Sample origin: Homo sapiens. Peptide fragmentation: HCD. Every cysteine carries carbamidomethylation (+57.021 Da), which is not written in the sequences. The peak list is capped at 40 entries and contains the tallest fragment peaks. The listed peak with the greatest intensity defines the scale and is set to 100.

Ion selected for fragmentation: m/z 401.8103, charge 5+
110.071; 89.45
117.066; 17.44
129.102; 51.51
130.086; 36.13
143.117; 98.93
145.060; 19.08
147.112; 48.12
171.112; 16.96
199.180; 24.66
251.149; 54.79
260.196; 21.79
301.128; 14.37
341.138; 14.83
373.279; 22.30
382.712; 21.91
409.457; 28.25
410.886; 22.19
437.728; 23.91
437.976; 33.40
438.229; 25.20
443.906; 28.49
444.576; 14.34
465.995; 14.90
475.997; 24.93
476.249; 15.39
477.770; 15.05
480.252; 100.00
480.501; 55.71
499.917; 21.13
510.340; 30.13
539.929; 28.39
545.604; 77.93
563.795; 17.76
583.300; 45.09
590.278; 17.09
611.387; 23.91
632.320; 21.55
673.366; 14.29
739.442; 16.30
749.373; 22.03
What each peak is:
y(1): 147.112
y(2): 260.196
y(3): 373.279
y(4): 510.340
y(5): 611.387
y(6): 739.442
y(8)²⁺: 477.770
y(10)²⁺: 563.795
y(11)²⁺: 632.320
y(13)²⁺: 749.373
y(13)³⁺: 499.917
y(14)³⁺: 545.604
y(15)³⁺: 583.300
b(2): 145.060
y(1)-H2O: 129.102
y(1)-NH3: 130.086
a(2): 117.066
int. GI-CO: 143.117
int. GI: 171.112
int. LH: 251.149
int. HY: 301.128
int. QTHL: 480.252
immonium H: 110.071
Sequences that fit:
  SGILHYAHGDSQQTHLLK: very high
Mods: none | Calculated mass: 2004.0177 Da | Precursor error: -1.3 ppm | Species: Homo sapiens | Measured neutral mass: 2004.015 Da